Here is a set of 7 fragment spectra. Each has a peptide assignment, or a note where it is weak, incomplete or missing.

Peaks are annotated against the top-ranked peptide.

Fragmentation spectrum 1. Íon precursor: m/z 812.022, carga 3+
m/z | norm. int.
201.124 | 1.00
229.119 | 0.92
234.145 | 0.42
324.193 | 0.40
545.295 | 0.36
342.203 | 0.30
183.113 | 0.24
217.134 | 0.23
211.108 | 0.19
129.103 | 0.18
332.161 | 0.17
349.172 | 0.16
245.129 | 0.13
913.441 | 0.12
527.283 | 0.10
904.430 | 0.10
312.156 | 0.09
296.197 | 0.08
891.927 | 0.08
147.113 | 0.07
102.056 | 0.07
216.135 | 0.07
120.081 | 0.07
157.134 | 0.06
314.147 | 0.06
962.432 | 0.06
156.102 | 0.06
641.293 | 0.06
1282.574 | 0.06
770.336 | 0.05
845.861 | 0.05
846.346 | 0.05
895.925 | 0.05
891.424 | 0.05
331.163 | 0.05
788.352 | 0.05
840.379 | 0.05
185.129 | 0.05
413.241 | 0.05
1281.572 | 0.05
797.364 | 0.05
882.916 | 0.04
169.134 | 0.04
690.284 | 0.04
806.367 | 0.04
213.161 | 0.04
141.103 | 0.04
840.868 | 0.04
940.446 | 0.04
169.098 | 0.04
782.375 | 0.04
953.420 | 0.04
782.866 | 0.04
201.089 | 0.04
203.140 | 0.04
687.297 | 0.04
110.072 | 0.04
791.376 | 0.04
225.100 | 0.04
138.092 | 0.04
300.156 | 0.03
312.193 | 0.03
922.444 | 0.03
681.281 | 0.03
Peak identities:
147.11 y1
234.15 y2
349.17 y3
545.30 y5
229.12 b2
342.20 b3
413.24 b4
129.10 y1-H2O
216.14 y2-H2O
331.16 y3-H2O
527.28 y5-H2O
962.43 y17-H3PO4++
211.11 b2-H2O
324.19 b3-H2O
102.06 a1
201.12 a2
141.10 AP-CO internal
157.13 LA-CO internal
169.10 AP internal
185.13 LA internal
213.16 VL internal
217.13 PF-CO internal
225.10 SH internal
245.13 PF internal
312.16 PVD internal
110.07 imm H
120.08 imm F
Likeliest peptide: EVLAPFS[Phospho]MSHTNGRTT[Phospho]PVDSK (confidence 0.20); EVLAPFSMS[Phospho]HTNGRTT[Phospho]PVDSK (confidence 0.15); EVLAPFSMSHT[Phospho]NGRTT[Phospho]PVDSK (confidence 0.10); EVLAPFSMSHTNGRT[Phospho]T[Phospho]PVDSK (confidence 0.10); something else (confidence 0.45)
Measured neutral mass: 2433.044 Da

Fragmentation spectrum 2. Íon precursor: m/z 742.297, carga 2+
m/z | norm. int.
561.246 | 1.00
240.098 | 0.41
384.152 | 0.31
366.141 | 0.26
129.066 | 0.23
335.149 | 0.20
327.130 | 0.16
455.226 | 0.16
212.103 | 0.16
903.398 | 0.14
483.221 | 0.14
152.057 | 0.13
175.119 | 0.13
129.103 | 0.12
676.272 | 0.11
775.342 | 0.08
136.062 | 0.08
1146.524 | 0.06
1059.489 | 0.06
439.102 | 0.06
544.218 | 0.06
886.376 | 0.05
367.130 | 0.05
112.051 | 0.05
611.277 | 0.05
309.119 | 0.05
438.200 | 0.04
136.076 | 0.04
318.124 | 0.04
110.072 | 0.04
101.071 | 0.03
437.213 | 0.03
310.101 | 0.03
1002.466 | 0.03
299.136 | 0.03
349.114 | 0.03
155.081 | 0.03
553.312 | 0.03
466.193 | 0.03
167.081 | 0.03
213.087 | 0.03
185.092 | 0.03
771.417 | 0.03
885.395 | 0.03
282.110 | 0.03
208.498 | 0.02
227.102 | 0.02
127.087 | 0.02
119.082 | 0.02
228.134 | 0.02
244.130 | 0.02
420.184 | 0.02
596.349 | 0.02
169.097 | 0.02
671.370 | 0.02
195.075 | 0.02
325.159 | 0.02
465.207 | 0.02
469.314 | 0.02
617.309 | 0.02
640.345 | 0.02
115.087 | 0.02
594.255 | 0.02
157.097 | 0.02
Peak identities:
175.12 y1
335.15 y2
561.25 y4
676.27 y5
775.34 y6
903.40 y7
1002.47 y8
1059.49 y9
1146.52 y10
318.12 y2-NH3
544.22 y4-NH3
885.40 y7-H2O
886.38 y7-NH3
240.10 b2-H3PO4
327.13 b3-H3PO4
384.15 b4-H3PO4
483.22 b5-H3PO4
611.28 b6-H3PO4
129.10 GV-CO internal
157.10 GV internal
185.09 DP-CO internal
213.09 DP internal
227.10 PE internal
228.13 VQ internal
244.13 SGV internal
101.07 imm Q
Likeliest peptide: [Acetyl]-S[Phospho]QSGVQVDPEC[Carbamidomethyl]R (confidence 0.95)
Molecular formula: C55H91N18O26PS | Bond coverage: 9 of 11 | Measured neutral mass: 1482.579 Da | Order not shown by the fragments: S1-Q2, P9-E10

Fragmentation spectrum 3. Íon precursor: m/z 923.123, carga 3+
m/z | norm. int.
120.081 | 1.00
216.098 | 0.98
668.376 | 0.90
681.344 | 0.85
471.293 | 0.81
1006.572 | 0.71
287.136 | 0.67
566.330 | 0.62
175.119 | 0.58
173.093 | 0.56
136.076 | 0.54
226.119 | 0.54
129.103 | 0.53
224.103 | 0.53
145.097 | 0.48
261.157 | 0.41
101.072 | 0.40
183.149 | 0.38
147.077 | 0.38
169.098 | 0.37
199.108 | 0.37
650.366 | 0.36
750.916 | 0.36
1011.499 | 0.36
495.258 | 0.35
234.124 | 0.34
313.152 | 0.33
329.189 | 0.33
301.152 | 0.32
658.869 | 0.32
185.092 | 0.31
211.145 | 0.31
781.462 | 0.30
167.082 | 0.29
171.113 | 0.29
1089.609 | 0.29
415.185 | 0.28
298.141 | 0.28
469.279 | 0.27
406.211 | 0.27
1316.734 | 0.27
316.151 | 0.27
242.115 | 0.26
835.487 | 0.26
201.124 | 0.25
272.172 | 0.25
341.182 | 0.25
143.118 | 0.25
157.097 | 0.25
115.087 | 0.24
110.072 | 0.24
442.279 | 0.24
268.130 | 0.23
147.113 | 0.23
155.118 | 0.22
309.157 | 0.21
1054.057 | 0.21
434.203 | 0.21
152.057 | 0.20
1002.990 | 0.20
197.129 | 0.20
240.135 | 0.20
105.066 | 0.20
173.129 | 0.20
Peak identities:
175.12 y1
272.17 y2
329.19 y3
442.28 y4
668.38 y6
781.46 y7
1006.57 y9
216.10 b2
650.37 y6-H2O
1089.61 y10-H3PO4
1316.73 y13-H3PO4
658.87 y13-H3PO4++
750.92 y15-H3PO4++
1011.50 y19-NH3++
224.10 PSG-H2O internal
242.12 PSG internal
313.15 PSGA internal
415.19 TPSE internal
101.07 imm Q
Likeliest peptide: SQIDTPSETPLPSGAVT[Phospho]PQLPELGPR (confidence 0.90)
Molecular formula: C117H192N31O44P | Bond coverage: 8 of 25 | Measured neutral mass: 2766.347 Da | Order not shown by the fragments: S1-Q2, I3-T17, P18-Q19, P21-E22

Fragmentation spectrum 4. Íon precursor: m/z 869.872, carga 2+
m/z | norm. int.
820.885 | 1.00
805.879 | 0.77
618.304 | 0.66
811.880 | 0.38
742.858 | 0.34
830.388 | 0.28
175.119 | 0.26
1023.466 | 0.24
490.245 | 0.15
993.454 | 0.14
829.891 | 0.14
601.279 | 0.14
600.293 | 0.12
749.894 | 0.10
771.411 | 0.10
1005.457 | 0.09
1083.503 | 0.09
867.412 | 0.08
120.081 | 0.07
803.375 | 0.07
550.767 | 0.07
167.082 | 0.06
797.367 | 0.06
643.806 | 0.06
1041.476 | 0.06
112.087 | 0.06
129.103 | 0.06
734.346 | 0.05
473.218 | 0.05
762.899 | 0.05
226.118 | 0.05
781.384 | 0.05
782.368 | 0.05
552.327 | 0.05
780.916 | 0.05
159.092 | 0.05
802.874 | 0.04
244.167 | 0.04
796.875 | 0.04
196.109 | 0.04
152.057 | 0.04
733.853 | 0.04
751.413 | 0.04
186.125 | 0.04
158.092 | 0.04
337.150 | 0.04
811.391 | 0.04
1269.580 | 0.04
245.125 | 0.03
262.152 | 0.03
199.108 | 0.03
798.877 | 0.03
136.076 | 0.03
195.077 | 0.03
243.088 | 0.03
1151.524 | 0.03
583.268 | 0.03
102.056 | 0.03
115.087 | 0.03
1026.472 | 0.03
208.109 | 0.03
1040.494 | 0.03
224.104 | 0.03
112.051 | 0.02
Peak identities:
175.12 y1
262.15 y2
490.25 y4
618.30 y5
830.39 y7
550.77 y10++
643.81 y11++
742.86 y13++
158.09 y1-NH3
245.13 y2-NH3
473.22 y4-NH3
600.29 y5-H2O
601.28 y5-NH3
1026.47 y9-NH3
1083.50 y10-NH3
1269.58 y11-NH3
733.85 y13-H2O++
734.35 y13-NH3++
811.39 b8-H3PO4
1023.47 b10-H3PO4
1151.52 b11-H3PO4
820.89 p-H3PO4++
199.11 PT internal
226.12 QP internal
112.09 imm R-NH3
159.09 imm W
Likeliest peptide: SS[Phospho]PTWGGRPDQPMSR (confidence 0.70); S[Phospho]SPTWGGRPDQPMSR (confidence 0.20); SSPT[Phospho]WGGRPDQPMSR (confidence 0.05)
Measured neutral mass: 1737.729 Da

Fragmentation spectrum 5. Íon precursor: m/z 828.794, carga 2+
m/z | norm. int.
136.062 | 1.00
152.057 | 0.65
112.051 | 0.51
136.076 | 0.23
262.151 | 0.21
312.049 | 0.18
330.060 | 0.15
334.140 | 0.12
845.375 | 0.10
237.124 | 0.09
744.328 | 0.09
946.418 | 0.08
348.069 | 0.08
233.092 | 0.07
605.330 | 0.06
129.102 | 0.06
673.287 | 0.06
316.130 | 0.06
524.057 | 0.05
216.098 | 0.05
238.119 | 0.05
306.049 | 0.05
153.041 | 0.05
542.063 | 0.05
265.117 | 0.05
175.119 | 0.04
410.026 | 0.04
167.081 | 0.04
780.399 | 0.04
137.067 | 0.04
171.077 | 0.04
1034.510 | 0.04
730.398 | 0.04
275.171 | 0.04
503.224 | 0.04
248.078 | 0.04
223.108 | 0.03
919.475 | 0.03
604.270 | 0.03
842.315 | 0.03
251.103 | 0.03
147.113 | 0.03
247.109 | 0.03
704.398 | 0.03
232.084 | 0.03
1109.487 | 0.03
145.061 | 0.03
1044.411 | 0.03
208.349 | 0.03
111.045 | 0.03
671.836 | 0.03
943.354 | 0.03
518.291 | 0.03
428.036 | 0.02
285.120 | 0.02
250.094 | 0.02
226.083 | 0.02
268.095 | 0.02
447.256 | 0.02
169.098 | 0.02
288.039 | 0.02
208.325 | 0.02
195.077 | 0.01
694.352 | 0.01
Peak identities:
175.12 y1
262.15 y2
251.10 b2
503.22 y5-H3PO4
604.27 y6-H3PO4
842.32 y8-H3PO4
943.35 y9-H3PO4
1044.41 y10-H3PO4
233.09 b2-H2O
334.14 b3-H2O
223.11 a2
136.08 imm Y
Likeliest peptide: YSTYTTAS[Phospho]TGS[Phospho]DSR (confidence 0.35); YSTYTT[Phospho]ASTGS[Phospho]DSR (confidence 0.30); YSTYT[Phospho]TASTGS[Phospho]DSR (confidence 0.10); YSTYTT[Phospho]AST[Phospho]GSDSR (confidence 0.05); something else (confidence 0.20)
Measured neutral mass: 1655.573 Da

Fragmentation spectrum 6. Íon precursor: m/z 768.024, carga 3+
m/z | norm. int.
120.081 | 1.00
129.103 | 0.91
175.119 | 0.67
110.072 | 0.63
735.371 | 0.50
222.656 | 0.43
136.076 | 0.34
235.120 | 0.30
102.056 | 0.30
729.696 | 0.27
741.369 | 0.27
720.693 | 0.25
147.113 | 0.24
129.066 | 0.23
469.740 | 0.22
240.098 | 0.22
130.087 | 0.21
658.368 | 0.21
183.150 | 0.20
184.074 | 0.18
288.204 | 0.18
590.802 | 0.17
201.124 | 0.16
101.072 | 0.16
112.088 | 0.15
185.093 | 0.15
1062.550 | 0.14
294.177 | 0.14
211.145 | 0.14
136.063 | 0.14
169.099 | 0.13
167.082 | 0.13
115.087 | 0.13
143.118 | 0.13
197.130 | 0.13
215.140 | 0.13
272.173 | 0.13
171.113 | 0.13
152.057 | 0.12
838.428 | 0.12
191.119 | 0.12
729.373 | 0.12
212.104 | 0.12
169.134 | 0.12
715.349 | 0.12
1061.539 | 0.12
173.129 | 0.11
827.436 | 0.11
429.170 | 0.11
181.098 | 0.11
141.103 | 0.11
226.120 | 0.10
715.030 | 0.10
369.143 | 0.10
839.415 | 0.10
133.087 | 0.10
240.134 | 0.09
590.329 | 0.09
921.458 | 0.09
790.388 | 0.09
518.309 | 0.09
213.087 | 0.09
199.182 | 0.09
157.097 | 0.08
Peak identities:
175.12 y1
288.20 y2
222.66 y3++
469.74 y7++
590.80 y9++
191.12 a2
735.37 p-H3PO4+++
102.06 imm E
110.07 imm H
112.09 imm R-NH3
120.08 imm F
136.08 imm Y
Likeliest peptide: AFNHRTS[Phospho]VEIESEYDRLR (confidence 0.50); AFNHRT[Phospho]SVEIESEYDRLR (confidence 0.40)
Measured neutral mass: 2301.050 Da

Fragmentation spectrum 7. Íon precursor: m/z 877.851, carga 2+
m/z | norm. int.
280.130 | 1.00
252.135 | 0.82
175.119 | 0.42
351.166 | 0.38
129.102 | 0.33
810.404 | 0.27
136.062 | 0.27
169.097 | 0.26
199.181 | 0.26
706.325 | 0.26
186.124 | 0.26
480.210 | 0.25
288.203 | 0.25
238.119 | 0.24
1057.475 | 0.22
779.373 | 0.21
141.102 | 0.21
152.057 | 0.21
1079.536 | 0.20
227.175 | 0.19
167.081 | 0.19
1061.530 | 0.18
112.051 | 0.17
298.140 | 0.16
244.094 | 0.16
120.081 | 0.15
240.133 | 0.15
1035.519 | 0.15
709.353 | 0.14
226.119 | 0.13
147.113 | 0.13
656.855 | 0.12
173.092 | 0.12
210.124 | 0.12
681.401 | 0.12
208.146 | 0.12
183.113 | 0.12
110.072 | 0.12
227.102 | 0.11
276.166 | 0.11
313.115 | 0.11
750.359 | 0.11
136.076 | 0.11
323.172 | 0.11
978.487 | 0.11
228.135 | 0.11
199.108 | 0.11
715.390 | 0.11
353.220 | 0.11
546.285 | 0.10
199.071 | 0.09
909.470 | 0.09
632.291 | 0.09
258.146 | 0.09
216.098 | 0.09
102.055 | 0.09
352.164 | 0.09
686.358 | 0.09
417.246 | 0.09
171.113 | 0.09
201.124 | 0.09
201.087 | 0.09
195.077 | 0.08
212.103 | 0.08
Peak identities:
175.12 y1
288.20 y2
417.25 y3
546.29 y4
709.35 y5
810.40 y6
909.47 y7
978.49 y8-H3PO4
1079.54 y9-H3PO4
280.13 b3-H3PO4
351.17 b4-H3PO4
480.21 b5-H3PO4
298.14 PAE internal
102.06 imm E
136.08 imm Y
Likeliest peptide: [Acetyl]-AS[Phospho]PAETS[Phospho]VTYEELR (confidence 0.90); [Acetyl]-AS[Phospho]PAET[Phospho]SVTYEELR (confidence 0.10)
Molecular formula: C68H109N17O33P2 | Bond coverage: 7 of 13 | Measured neutral mass: 1753.687 Da | Order not shown by the fragments: A1-S7

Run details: Material from Neurospora crassa was analysed. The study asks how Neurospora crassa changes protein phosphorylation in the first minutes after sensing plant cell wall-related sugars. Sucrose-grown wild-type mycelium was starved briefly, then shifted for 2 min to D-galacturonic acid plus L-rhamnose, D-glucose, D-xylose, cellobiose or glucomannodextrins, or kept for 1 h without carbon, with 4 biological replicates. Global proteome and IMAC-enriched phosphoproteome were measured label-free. Peptides were generated by digestion with trypsin. Mass spectrometer used: Q Exactive.